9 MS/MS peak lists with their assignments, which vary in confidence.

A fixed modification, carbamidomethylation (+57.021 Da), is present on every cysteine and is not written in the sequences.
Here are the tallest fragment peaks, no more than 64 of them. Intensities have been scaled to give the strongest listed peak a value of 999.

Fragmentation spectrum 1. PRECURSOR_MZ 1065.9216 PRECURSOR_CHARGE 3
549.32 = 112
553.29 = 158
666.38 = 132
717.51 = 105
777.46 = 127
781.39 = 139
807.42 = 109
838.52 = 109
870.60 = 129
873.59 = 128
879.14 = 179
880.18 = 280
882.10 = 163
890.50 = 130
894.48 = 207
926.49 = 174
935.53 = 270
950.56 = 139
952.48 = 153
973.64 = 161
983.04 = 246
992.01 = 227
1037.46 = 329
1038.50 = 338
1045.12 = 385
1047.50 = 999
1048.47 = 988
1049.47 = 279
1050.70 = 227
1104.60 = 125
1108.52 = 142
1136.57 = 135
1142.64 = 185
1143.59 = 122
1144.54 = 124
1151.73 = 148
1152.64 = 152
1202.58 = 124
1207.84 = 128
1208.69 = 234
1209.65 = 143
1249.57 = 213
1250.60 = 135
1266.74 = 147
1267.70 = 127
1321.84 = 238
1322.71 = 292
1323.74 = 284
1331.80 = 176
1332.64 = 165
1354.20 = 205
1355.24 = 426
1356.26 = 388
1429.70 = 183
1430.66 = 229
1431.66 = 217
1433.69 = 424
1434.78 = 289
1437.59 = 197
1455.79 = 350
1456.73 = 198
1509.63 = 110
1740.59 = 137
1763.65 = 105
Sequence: unidentified
Observed mass: 3194.743 Da

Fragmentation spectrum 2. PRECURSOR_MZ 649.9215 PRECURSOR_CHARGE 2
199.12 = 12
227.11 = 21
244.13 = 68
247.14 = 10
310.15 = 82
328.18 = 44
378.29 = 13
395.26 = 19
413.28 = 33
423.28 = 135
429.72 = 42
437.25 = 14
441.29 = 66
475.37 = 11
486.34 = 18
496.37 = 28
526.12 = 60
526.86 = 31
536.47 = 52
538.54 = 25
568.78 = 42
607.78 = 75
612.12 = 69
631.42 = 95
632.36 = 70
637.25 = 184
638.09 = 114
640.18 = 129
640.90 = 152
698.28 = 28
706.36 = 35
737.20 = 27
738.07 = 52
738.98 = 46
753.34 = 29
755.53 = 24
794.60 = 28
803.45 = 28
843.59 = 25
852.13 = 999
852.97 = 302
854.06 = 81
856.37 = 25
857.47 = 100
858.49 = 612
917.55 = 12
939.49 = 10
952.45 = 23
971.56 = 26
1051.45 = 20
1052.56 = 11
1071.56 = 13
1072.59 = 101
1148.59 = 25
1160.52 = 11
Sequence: IITIPAALQQVK[Label:2H(4)]
Assignment confidence: firm, 99%
Calculated monoisotopic mass: 1297.8271 Da
Bonds covered: 5 of 11
Observed mass: 1297.828 Da
Fragment assignments:
199.12 = 12 a2
227.11 = 21 b2
244.13 = 68 ?
247.14 = 10 ?
310.15 = 82 b3-H2O
328.18 = 44 b3
378.29 = 13 y3
395.26 = 19 ?
413.28 = 33 a4
423.28 = 135 b4-H2O
429.72 = 42 y8^2
437.25 = 14 ?
441.29 = 66 b4
475.37 = 11 ?
486.34 = 18 ?
496.37 = 28 ?
526.12 = 60 ?
526.86 = 31 ?
536.47 = 52 ?
538.54 = 25 ?
568.78 = 42 ?
607.78 = 75 ?
612.12 = 69 ?
631.42 = 95 ?
632.36 = 70 ?
637.25 = 184 ?
638.09 = 114 ?
640.18 = 129 ?
640.90 = 152 precursor-H2O^2
698.28 = 28 ?
706.36 = 35 ?
737.20 = 27 ?
738.07 = 52 ?
738.98 = 46 ?
753.34 = 29 ?
755.53 = 24 ?
794.60 = 28 ?
803.45 = 28 ?
843.59 = 25 ?
852.13 = 999 ?
852.97 = 302 ?
854.06 = 81 ?
856.37 = 25 ?
857.47 = 100 ?
858.49 = 612 y8
917.55 = 12 ?
939.49 = 10 ?
952.45 = 23 ?
971.56 = 26 y9
1051.45 = 20 ?
1052.56 = 11 ?
1071.56 = 13 ?
1072.59 = 101 y10
1148.59 = 25 b11
1160.52 = 11 ?

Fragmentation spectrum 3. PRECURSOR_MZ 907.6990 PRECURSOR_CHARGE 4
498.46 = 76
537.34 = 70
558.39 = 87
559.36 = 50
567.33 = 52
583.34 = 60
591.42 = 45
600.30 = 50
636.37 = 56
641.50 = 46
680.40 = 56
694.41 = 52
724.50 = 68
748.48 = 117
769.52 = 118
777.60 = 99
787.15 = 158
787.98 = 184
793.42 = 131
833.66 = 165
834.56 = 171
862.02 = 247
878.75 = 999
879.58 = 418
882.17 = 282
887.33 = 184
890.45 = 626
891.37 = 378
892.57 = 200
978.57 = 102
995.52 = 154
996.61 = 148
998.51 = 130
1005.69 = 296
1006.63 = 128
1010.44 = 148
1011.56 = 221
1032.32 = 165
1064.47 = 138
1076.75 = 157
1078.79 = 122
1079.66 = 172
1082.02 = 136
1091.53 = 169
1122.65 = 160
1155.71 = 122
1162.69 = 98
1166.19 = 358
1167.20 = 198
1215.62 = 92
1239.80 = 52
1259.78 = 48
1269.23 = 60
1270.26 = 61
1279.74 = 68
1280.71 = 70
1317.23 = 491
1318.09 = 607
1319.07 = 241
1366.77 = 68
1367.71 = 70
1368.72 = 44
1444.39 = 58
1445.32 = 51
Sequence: QQTINLVVVPCNVDIATTEALSMAHEVDPEGDR[Label:13C(6)]
Assignment confidence: tentative, 60%
Observed mass: 3626.767 Da
Fragment assignments:
498.46 = 76 ?
537.34 = 70 ?
558.39 = 87 ?
559.36 = 50 ?
567.33 = 52 b5-H2O
583.34 = 60 ?
591.42 = 45 ?
600.30 = 50 ?
636.37 = 56 ?
641.50 = 46 ?
680.40 = 56 b6-H2O
694.41 = 52 y6
724.50 = 68 ?
748.48 = 117 ?
769.52 = 118 a7
777.60 = 99 ?
787.15 = 158 ?
787.98 = 184 ?
793.42 = 131 y7
833.66 = 165 ?
834.56 = 171 ?
862.02 = 247 ?
878.75 = 999 y24^3
879.58 = 418 ?
882.17 = 282 y16^2
887.33 = 184 ?
890.45 = 626 ?
891.37 = 378 ?
892.57 = 200 ?
978.57 = 102 b9-NH3
995.52 = 154 b9
996.61 = 148 ?
998.51 = 130 ?
1005.69 = 296 ?
1006.63 = 128 ?
1010.44 = 148 ?
1011.56 = 221 ?
1032.32 = 165 ?
1064.47 = 138 ?
1076.75 = 157 ?
1078.79 = 122 ?
1079.66 = 172 ?
1082.02 = 136 y20^2
1091.53 = 169 ?
1122.65 = 160 y21-H2O^2
1155.71 = 122 ?
1162.69 = 98 ?
1166.19 = 358 ?
1167.20 = 198 ?
1215.62 = 92 ?
1239.80 = 52 ?
1259.78 = 48 y23-H2O^2
1269.23 = 60 ?
1270.26 = 61 ?
1279.74 = 68 ?
1280.71 = 70 ?
1317.23 = 491 y24^2
1318.09 = 607 ?
1319.07 = 241 ?
1366.77 = 68 ?
1367.71 = 70 ?
1368.72 = 44 ?
1444.39 = 58 ?
1445.32 = 51 ?

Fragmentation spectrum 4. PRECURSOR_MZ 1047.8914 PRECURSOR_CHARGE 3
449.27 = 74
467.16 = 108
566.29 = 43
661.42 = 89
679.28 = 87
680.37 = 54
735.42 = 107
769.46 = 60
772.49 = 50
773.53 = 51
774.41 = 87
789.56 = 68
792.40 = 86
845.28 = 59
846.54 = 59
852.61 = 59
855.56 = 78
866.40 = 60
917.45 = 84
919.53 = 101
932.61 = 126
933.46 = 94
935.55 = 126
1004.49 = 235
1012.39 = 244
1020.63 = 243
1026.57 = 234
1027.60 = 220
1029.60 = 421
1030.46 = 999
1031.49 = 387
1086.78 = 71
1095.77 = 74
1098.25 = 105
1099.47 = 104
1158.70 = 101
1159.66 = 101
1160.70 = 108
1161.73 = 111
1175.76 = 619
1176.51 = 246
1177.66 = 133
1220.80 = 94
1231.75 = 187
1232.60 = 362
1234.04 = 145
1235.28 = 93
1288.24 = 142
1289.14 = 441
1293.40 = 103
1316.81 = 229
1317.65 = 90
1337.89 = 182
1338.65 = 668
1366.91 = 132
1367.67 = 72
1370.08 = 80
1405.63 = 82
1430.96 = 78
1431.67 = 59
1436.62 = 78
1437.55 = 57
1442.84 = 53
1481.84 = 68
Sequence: VPGPVQQALQSAEMSLDEIEQVILVGGATR[Label:13C(6)]
Assignment confidence: tentative, 60%
Observed mass: 3140.652 Da
Fragment assignments:
449.27 = 74 y5-H2O
467.16 = 108 y5
566.29 = 43 y6
661.42 = 89 y7-H2O
679.28 = 87 y7
680.37 = 54 ?
735.42 = 107 ?
769.46 = 60 ?
772.49 = 50 ?
773.53 = 51 ?
774.41 = 87 y8-H2O
789.56 = 68 ?
792.40 = 86 y8
845.28 = 59 ?
846.54 = 59 ?
852.61 = 59 ?
855.56 = 78 ?
866.40 = 60 ?
917.45 = 84 ?
919.53 = 101 ?
932.61 = 126 ?
933.46 = 94 ?
935.55 = 126 ?
1004.49 = 235 ?
1012.39 = 244 ?
1020.63 = 243 ?
1026.57 = 234 ?
1027.60 = 220 ?
1029.60 = 421 ?
1030.46 = 999 ?
1031.49 = 387 ?
1086.78 = 71 ?
1095.77 = 74 ?
1098.25 = 105 ?
1099.47 = 104 ?
1158.70 = 101 b12-H2O
1159.66 = 101 ?
1160.70 = 108 ?
1161.73 = 111 ?
1175.76 = 619 b22^2
1176.51 = 246 b12
1177.66 = 133 b12 M+1
1220.80 = 94 ?
1231.75 = 187 ?
1232.60 = 362 b23^2
1234.04 = 145 ?
1235.28 = 93 ?
1288.24 = 142 ?
1289.14 = 441 b24^2
1293.40 = 103 ?
1316.81 = 229 ?
1317.65 = 90 ?
1337.89 = 182 ?
1338.65 = 668 b25^2
1366.91 = 132 b26^2
1367.67 = 72 ?
1370.08 = 80 ?
1405.63 = 82 ?
1430.96 = 78 b28^2
1431.67 = 59 ?
1436.62 = 78 b14
1437.55 = 57 b14 M+1
1442.84 = 53 ?
1481.84 = 68 ?

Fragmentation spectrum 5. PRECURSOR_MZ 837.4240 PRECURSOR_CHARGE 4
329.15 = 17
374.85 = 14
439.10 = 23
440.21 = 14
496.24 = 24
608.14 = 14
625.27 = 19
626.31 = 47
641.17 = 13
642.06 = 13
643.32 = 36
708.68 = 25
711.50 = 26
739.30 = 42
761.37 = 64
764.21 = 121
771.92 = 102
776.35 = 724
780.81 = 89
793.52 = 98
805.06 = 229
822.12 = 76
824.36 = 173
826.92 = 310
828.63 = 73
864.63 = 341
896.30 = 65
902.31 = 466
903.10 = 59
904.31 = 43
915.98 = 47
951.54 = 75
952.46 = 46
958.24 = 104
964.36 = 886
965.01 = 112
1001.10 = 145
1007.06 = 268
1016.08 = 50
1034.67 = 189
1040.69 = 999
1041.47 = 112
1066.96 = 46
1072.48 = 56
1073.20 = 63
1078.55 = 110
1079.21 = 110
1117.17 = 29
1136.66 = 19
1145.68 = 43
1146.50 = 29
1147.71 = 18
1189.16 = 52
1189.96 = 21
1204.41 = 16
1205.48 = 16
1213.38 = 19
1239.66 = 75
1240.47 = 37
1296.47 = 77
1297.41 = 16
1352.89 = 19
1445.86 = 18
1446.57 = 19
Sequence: none found
Observed mass: 3345.667 Da

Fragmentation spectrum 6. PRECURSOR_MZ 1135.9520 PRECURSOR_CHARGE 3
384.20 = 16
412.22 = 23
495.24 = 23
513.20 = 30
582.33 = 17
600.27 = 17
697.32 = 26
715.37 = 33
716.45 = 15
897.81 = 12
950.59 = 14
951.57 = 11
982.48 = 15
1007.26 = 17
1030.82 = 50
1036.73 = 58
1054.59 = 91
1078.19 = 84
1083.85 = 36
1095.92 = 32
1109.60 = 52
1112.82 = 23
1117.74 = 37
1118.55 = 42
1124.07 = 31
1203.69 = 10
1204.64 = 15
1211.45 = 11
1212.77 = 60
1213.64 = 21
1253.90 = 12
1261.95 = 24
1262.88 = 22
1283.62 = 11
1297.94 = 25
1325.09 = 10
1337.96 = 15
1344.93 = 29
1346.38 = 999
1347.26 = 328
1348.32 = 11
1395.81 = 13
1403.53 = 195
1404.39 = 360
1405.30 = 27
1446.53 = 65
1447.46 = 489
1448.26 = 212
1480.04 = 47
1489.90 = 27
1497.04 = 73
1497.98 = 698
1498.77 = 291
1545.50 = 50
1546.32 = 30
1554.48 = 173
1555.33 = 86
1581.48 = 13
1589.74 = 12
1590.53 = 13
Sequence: GVAALTSDPAVQAIVLDTASDVLDK[Label:2H(4)]ASSLIEEAK[Label:2H(4)]
Assignment confidence: good, 90%
Calculated monoisotopic mass: 3404.8378 Da
Bonds covered: 7 of 33
Observed mass: 3404.834 Da
Fragment assignments:
384.20 = 16 ?
412.22 = 23 b5
495.24 = 23 b6-H2O
513.20 = 30 b6
582.33 = 17 ?
600.27 = 17 ?
697.32 = 26 ?
715.37 = 33 b8
716.45 = 15 b8 M+1
897.81 = 12 ?
950.59 = 14 ?
951.57 = 11 ?
982.48 = 15 ?
1007.26 = 17 ?
1030.82 = 50 ?
1036.73 = 58 y30^3
1054.59 = 91 y31-H2O^3 or y31-NH3^3
1078.19 = 84 y32-H2O^3
1083.85 = 36 ?
1095.92 = 32 ?
1109.60 = 52 ?
1112.82 = 23 ?
1117.74 = 37 ?
1118.55 = 42 ?
1124.07 = 31 ?
1203.69 = 10 ?
1204.64 = 15 ?
1211.45 = 11 ?
1212.77 = 60 y23^2
1213.64 = 21 ?
1253.90 = 12 ?
1261.95 = 24 ?
1262.88 = 22 ?
1283.62 = 11 ?
1297.94 = 25 y25^2
1325.09 = 10 ?
1337.96 = 15 ?
1344.93 = 29 ?
1346.38 = 999 y26^2
1347.26 = 328 ?
1348.32 = 11 ?
1395.81 = 13 ?
1403.53 = 195 y27^2
1404.39 = 360 ?
1405.30 = 27 ?
1446.53 = 65 ?
1447.46 = 489 y28^2
1448.26 = 212 ?
1480.04 = 47 ?
1489.90 = 27 b16-NH3
1497.04 = 73 ?
1497.98 = 698 y29^2
1498.77 = 291 ?
1545.50 = 50 y30-H2O^2
1546.32 = 30 ?
1554.48 = 173 y30^2
1555.33 = 86 ?
1581.48 = 13 ?
1589.74 = 12 ?
1590.53 = 13 ?

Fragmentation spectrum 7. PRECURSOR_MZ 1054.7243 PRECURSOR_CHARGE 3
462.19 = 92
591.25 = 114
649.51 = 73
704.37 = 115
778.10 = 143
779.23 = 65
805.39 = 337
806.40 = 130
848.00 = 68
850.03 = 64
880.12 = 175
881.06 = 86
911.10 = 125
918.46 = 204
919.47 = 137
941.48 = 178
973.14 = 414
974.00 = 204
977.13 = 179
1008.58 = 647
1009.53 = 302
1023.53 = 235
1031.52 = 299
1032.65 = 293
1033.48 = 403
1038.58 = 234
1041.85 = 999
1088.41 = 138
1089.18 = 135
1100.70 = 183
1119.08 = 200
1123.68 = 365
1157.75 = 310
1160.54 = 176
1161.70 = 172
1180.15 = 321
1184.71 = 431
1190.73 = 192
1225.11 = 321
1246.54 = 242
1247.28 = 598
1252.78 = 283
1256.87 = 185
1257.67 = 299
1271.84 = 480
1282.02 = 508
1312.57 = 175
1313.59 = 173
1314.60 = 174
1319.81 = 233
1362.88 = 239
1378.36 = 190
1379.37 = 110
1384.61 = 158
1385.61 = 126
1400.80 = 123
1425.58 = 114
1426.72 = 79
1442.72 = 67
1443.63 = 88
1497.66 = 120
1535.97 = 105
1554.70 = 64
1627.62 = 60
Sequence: SM[Oxidation]QGDDPNSSDESNGNDDANSESD[Methyl]NNSSSR
Assignment confidence: speculative, 20%
Alternative assignments: SM[Oxidation]QGDDPNSSDESNGNDDANSE[Methyl]SDNNSSSR [speculative, 5%]
The site of the modification is ambiguous.
Observed mass: 3161.151 Da
Fragment assignments under the best match:
462.19 = 92 ?
591.25 = 114 ?
649.51 = 73 ?
704.37 = 115 ?
778.10 = 143 ?
779.23 = 65 ?
805.39 = 337 ?
806.40 = 130 ?
848.00 = 68 ?
850.03 = 64 ?
880.12 = 175 ?
881.06 = 86 ?
911.10 = 125 ?
918.46 = 204 ?
919.47 = 137 ?
941.48 = 178 b18^2
973.14 = 414 ?
974.00 = 204 ?
977.13 = 179 b19^2
1008.58 = 647 ?
1009.53 = 302 ?
1023.53 = 235 ?
1031.52 = 299 ?
1032.65 = 293 ?
1033.48 = 403 ?
1038.58 = 234 ?
1041.85 = 999 ?
1088.41 = 138 ?
1089.18 = 135 ?
1100.70 = 183 ?
1119.08 = 200 ?
1123.68 = 365 ?
1157.75 = 310 ?
1160.54 = 176 ?
1161.70 = 172 ?
1180.15 = 321 ?
1184.71 = 431 ?
1190.73 = 192 ?
1225.11 = 321 ?
1246.54 = 242 ?
1247.28 = 598 ?
1252.78 = 283 ?
1256.87 = 185 y24^2
1257.67 = 299 ?
1271.84 = 480 ?
1282.02 = 508 ?
1312.57 = 175 ?
1313.59 = 173 ?
1314.60 = 174 y25^2
1319.81 = 233 ?
1362.88 = 239 ?
1378.36 = 190 ?
1379.37 = 110 ?
1384.61 = 158 ?
1385.61 = 126 ?
1400.80 = 123 y27^2
1425.58 = 114 ?
1426.72 = 79 ?
1442.72 = 67 ?
1443.63 = 88 ?
1497.66 = 120 ?
1535.97 = 105 ?
1554.70 = 64 ?
1627.62 = 60 ?

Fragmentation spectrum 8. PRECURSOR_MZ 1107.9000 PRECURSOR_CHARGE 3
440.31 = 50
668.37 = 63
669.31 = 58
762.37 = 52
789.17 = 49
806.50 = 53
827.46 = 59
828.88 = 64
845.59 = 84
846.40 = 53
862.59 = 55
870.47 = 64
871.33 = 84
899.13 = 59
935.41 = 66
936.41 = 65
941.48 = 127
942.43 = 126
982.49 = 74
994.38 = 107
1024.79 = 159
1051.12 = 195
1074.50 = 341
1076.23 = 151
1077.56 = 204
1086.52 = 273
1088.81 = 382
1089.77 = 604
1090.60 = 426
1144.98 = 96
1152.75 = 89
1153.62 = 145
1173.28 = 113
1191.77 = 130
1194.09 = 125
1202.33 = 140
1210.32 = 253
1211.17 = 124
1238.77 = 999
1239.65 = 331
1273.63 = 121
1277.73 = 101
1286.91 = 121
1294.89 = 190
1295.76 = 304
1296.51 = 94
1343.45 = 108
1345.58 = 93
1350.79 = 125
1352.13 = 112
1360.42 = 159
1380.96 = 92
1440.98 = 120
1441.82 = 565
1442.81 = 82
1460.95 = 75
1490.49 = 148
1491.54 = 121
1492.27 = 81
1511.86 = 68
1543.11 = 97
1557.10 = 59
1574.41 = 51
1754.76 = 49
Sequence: GLGLVYELGNEQDQQ[Deamidated]ELVSTLVETLMTGKR
Assignment confidence: tentative, 40%
Alternative assignments: GLGLVYELGNEQDQ[Deamidated]QELVSTLVETLMTGKR [speculative, 30%]; GLGLVYELGNEQ[Deamidated]DQQELVSTLVETLMTGKR [speculative, 10%]
The site of the modification is ambiguous.
Observed mass: 3320.678 Da
Fragment assignments under the best match:
440.31 = 50 b5
668.37 = 63 y12^2
669.31 = 58 ?
762.37 = 52 ?
789.17 = 49 ?
806.50 = 53 y7
827.46 = 59 b8-H2O
828.88 = 64 ?
845.59 = 84 b8
846.40 = 53 b8 M+1
862.59 = 55 ?
870.47 = 64 ?
871.33 = 84 ?
899.13 = 59 ?
935.41 = 66 ?
936.41 = 65 ?
941.48 = 127 ?
942.43 = 126 ?
982.49 = 74 ?
994.38 = 107 b18^2
1024.79 = 159 ?
1051.12 = 195 ?
1074.50 = 341 ?
1076.23 = 151 ?
1077.56 = 204 ?
1086.52 = 273 ?
1088.81 = 382 ?
1089.77 = 604 ?
1090.60 = 426 ?
1144.98 = 96 ?
1152.75 = 89 ?
1153.62 = 145 y20^2
1173.28 = 113 ?
1191.77 = 130 ?
1194.09 = 125 b22^2
1202.33 = 140 ?
1210.32 = 253 ?
1211.17 = 124 ?
1238.77 = 999 y22^2
1239.65 = 331 ?
1273.63 = 121 b12
1277.73 = 101 ?
1286.91 = 121 ?
1294.89 = 190 ?
1295.76 = 304 y23^2
1296.51 = 94 ?
1343.45 = 108 ?
1345.58 = 93 ?
1350.79 = 125 ?
1352.13 = 112 ?
1360.42 = 159 y24^2
1380.96 = 92 ?
1440.98 = 120 ?
1441.82 = 565 y25^2
1442.81 = 82 ?
1460.95 = 75 ?
1490.49 = 148 ?
1491.54 = 121 ?
1492.27 = 81 ?
1511.86 = 68 ?
1543.11 = 97 ?
1557.10 = 59 ?
1574.41 = 51 b29^2
1754.76 = 49 ?

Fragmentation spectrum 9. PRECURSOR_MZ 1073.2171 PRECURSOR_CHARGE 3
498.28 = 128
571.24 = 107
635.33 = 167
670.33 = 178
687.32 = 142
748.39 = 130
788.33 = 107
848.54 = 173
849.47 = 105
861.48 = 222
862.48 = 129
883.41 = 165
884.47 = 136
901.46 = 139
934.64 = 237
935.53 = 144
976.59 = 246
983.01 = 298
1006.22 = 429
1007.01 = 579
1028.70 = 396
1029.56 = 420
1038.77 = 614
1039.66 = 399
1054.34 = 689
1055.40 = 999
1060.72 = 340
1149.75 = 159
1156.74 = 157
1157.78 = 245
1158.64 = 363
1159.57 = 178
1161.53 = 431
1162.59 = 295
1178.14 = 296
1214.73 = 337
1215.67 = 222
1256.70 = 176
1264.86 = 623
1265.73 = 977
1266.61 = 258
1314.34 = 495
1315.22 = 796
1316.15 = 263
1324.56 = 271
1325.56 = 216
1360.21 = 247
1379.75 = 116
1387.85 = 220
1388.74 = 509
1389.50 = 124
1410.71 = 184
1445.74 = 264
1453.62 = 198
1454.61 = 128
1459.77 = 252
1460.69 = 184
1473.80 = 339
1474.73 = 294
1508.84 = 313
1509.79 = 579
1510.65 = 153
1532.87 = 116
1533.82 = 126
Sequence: EGIHAQQK[Label:2H(4)]EPMIGVNQELAYFYPELFR[Label:13C(6)]
Assignment confidence: tentative, 50%
Observed mass: 3216.629 Da
Fragment assignments:
498.28 = 128 ?
571.24 = 107 ?
635.33 = 167 ?
670.33 = 178 ?
687.32 = 142 ?
748.39 = 130 ?
788.33 = 107 ?
848.54 = 173 y13^2
849.47 = 105 ?
861.48 = 222 ?
862.48 = 129 ?
883.41 = 165 b16^2 or b23^3
884.47 = 136 ?
901.46 = 139 ?
934.64 = 237 ?
935.53 = 144 ?
976.59 = 246 ?
983.01 = 298 y16^2
1006.22 = 429 ?
1007.01 = 579 ?
1028.70 = 396 ?
1029.56 = 420 ?
1038.77 = 614 ?
1039.66 = 399 ?
1054.34 = 689 ?
1055.40 = 999 ?
1060.72 = 340 ?
1149.75 = 159 ?
1156.74 = 157 ?
1157.78 = 245 ?
1158.64 = 363 ?
1159.57 = 178 ?
1161.53 = 431 y19^2
1162.59 = 295 ?
1178.14 = 296 ?
1214.73 = 337 ?
1215.67 = 222 ?
1256.70 = 176 ?
1264.86 = 623 ?
1265.73 = 977 ?
1266.61 = 258 ?
1314.34 = 495 ?
1315.22 = 796 ?
1316.15 = 263 ?
1324.56 = 271 y10 or b23^2
1325.56 = 216 ?
1360.21 = 247 ?
1379.75 = 116 ?
1387.85 = 220 ?
1388.74 = 509 ?
1389.50 = 124 ?
1410.71 = 184 ?
1445.74 = 264 b25^2
1453.62 = 198 y11
1454.61 = 128 y11 M+1
1459.77 = 252 y24^2
1460.69 = 184 ?
1473.80 = 339 ?
1474.73 = 294 ?
1508.84 = 313 ?
1509.79 = 579 ?
1510.65 = 153 ?
1532.87 = 116 ?
1533.82 = 126 ?

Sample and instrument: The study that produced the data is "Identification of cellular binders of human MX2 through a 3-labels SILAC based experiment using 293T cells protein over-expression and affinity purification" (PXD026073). The sample analysed here came from Homo sapiens. Proteolytic enzyme: trypsin. MS used: LTQ Orbitrap Velos. The fragment scans are low resolution (about ±0.5 m/z).